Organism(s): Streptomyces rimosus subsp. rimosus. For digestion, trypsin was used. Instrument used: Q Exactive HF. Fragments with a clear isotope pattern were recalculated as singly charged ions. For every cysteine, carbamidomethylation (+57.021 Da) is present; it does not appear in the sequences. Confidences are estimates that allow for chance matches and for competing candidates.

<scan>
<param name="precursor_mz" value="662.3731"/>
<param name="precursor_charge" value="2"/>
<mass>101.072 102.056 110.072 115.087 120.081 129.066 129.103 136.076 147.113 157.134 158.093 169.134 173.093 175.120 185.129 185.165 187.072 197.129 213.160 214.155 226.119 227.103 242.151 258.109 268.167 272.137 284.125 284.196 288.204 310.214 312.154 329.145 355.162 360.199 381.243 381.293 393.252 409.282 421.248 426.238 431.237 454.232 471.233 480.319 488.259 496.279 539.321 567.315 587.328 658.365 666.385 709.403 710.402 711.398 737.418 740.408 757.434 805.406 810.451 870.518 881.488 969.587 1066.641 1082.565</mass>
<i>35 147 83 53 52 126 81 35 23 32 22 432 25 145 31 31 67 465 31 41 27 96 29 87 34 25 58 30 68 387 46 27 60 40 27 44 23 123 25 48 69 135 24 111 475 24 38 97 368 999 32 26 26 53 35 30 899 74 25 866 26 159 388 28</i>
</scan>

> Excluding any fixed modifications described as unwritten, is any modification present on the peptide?
No reportable modification.

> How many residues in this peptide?
Peptide length = 14 residues.

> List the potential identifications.
AGEPVLVAVGAANR
How sure: 99%
Could also be: n/a

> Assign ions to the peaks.
y(7) at 658.365, y(8) at 757.434, y(9) at 870.518, y(5) at 488.259, int. PV at 197.129, int. PV-CO at 169.134, y(11) at 1066.641, int. PVL at 310.214, y(6) at 587.328, y(10) at 969.587, immonium E at 102.056, y(1) at 175.120, b(5) at 454.232, b(2) at 129.066, int. PVLV at 409.282, int. PVLVA at 480.319, b(6) at 567.315, int. EP at 227.103, b(3) at 258.109, y(4) at 431.237, int. GE at 187.072, b(4) at 355.162, int. GEP at 284.125, a(5) at 426.238, y(3) at 360.199, a(6) at 539.321, b(8) at 737.418, a(2) at 101.072, b(7) at 666.385, int. VL-CO at 185.165, int. VL at 213.160, y(8)-NH3 at 740.408, int. LVA at 284.196, y(2)-NH3 at 272.137, y(5)-NH3 at 471.233, y(1)-NH3 at 158.093

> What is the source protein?
Cytochrome P450 107B1 (SRIMR7_06080, A0ABY3YZL4), residues 305 to 318.